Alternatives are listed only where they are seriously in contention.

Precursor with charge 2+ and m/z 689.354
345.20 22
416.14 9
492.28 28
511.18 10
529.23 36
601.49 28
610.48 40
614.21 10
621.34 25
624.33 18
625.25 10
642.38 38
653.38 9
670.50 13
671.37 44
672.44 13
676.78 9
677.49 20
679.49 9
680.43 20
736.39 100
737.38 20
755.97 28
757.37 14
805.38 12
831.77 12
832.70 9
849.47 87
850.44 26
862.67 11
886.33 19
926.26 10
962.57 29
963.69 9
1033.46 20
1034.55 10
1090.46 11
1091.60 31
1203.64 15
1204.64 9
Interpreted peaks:
y3 345.20
y4 492.28
y5 621.34
y6 736.39
y7 849.47
y8 962.57
y9 1091.60
y10^2 610.48
b4 416.14
b5 529.23
b6 642.38
b7 757.37
b8 886.33
b9 1033.46
b10 1090.46
b11 1203.64
y10-18^2 601.49
b5-18 511.18
b6-18 624.33
precursor-18^2 680.43
b6-18 M+1 625.25
y6 M+1 737.38
y7 M+1 850.44
y8 M+1 963.69
b9 M+1 1034.55
b11 M+1 1204.64
Possible peptides:
1. SAQELLDEFGLR	99%
Modified residues: none
Molecular formula: C60H96N16O21
Theoretical neutral mass: 1376.6936 Da
Explained intensity: 77%
Bond coverage: 10 of 11
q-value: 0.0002
Residues whose order the peaks leave open: S1-A2

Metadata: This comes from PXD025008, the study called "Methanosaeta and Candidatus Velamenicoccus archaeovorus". Sample details: run type: fraction series; organism: Methanosaeta and Candidatus Velamenicoccus archaeovorus (enrichment culture); material: cells; medium: methanogenic medium with limonene as carbon source; extract: 10 000 S pellet (10kS cells); fraction: gel slice 01. The digest was prepared with trypsin. Acquired on LTQ Orbitrap Velos with CID. The fragment scans are low resolution (about ±0.5 m/z).